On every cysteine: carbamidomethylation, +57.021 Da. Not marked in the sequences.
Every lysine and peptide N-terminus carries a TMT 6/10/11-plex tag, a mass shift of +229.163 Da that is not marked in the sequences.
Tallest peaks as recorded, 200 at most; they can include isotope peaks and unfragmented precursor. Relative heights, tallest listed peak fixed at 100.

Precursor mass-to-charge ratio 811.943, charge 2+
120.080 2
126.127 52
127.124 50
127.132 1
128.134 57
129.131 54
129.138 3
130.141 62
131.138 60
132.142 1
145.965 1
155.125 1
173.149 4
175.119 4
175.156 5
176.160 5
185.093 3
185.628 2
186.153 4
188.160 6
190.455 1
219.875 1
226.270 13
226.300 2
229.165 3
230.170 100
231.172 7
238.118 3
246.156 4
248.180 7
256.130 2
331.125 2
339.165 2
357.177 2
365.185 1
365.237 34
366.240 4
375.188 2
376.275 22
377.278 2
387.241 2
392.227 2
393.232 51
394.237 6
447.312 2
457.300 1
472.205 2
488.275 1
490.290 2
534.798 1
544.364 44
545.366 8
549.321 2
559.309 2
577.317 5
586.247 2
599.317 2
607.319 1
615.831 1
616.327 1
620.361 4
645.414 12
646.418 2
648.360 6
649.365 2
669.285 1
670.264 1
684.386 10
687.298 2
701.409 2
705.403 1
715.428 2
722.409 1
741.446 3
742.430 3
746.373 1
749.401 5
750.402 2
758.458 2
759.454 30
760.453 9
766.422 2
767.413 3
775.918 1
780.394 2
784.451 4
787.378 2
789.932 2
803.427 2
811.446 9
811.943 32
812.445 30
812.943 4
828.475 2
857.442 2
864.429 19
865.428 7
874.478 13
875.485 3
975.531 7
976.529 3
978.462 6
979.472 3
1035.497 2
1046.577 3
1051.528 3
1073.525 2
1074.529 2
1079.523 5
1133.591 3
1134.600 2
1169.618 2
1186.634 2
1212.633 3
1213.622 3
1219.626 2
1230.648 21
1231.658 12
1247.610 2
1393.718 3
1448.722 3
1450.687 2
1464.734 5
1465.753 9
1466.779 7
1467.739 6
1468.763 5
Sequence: YPSATN[+0.9840]NTPAK - 0.99
PTMs: deamidation on N6 | Chemical formula: C66[13C]8H117N15[15N]2O23 | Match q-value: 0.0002 | From protein: Gem-associated protein 5 (GEMIN5, Q8TEQ6) | Protein positions: 1188-1198
Interpreted peaks:
126.127: reporter
127.124: reporter
127.132: reporter
128.134: reporter
129.131: reporter
129.138: reporter
130.141: reporter
131.138: reporter
132.142: reporter isotope
185.093: internal-PS
230.170: intact tag
231.172: intact tag isotope
238.118: internal-PSA-H2O
256.130: internal-PSA
331.125: internal-TN[+0.9840]N
357.177: internal-PSAT
365.237: a(1)
366.240: a(1) isotope
376.275: y(1)
377.278: y(1) isotope
393.232: b(1)
394.237: b(1) isotope
447.312: y(2)
472.205: internal-PSATN[+0.9840]
488.275: y(7) 2+
490.290: b(2)
544.364: y(3)
545.366: y(3) isotope
549.321: a(3)
559.309: b(3)-H2O
577.317: b(3)
586.247: internal-PSATN[+0.9840]N
607.319: y(10)-NH3 2+
615.831: y(10) 2+
620.361: a(4)
645.414: y(4)
646.418: y(4) isotope
648.360: b(4)
649.365: b(4) isotope
741.446: y(5)-H2O
742.430: y(5)-NH3
749.401: b(5)
750.402: b(5) isotope
759.454: y(5)
760.453: y(5) isotope
803.427: p-NH3 2+
811.943: p 2+
812.445: p 2+ isotope
812.943: p 2+ 2nd isotope
857.442: y(6)-NH3
864.429: b(6)
865.428: b(6) isotope
874.478: y(6)
875.485: y(6) isotope
975.531: y(7)
976.529: y(7) isotope
978.462: b(7)
979.472: b(7) isotope
1046.577: y(8)
1051.528: a(8)
1079.523: b(8)
1133.591: y(9)
1134.600: y(9) isotope
1212.633: y(10)-H2O
1213.622: y(10)-NH3
1230.648: y(10)
1231.658: y(10) isotope
1247.610: b(10)

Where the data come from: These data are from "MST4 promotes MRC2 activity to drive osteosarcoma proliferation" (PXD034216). This one is from Homo sapiens. Sample conditions: strain: SaOS-2; material: osteosarcoma cells; tmt mix: MST4 overexpression and empty vector control, three replicates each. Protease for the digest: trypsin. Recorded with HCD fragmentation (instrument: Orbitrap Fusion).